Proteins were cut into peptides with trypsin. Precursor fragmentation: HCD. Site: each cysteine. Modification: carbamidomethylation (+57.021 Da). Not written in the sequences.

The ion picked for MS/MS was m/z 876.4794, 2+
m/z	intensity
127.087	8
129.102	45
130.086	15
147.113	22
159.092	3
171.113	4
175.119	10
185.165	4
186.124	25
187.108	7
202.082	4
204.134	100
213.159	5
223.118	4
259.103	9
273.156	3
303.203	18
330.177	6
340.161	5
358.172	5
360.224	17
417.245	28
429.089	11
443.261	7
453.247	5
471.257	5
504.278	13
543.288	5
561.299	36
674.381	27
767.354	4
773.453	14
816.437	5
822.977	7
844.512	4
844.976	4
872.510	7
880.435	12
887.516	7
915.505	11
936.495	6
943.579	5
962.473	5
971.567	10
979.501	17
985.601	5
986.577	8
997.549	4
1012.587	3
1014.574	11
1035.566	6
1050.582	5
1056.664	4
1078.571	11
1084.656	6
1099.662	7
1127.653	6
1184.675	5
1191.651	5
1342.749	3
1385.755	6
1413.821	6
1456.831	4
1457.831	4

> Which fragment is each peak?
204.13 → y2
129.10 → y1-H2O
561.30 → y7
417.25 → y5
674.38 → y8
186.12 → y2-H2O
147.11 → y1
303.20 → y3
979.50 → b7
360.22 → y4
130.09 → y1-NH3
773.45 → y9
504.28 → y6
880.44 → b6
1014.57 → b8-CH4SO
915.51 → b7-CH4SO
1078.57 → b8
259.10 → int GSGG
872.51 → y10
187.11 → y2-NH3
1127.65 → b9-CH4SO
1385.76 → b13-CH4SO
962.47 → b7-NH3
816.44 → b6-CH4SO
985.60 → y11
213.16 → int LV
1050.58 → a8
1184.68 → b10-CH4SO
1191.65 → b9
543.29 → y7-H2O
185.17 → int LV-CO
767.35 → b5
202.08 → int GSG
171.11 → int LG

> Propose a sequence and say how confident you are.
[+43.0058]-M[+15.9949]REYKLVVLGSGGVGK (99%)

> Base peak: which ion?
Ion: y2. m/z: 204.134. Corresponds to the last 2 residues (GK), charge 1+.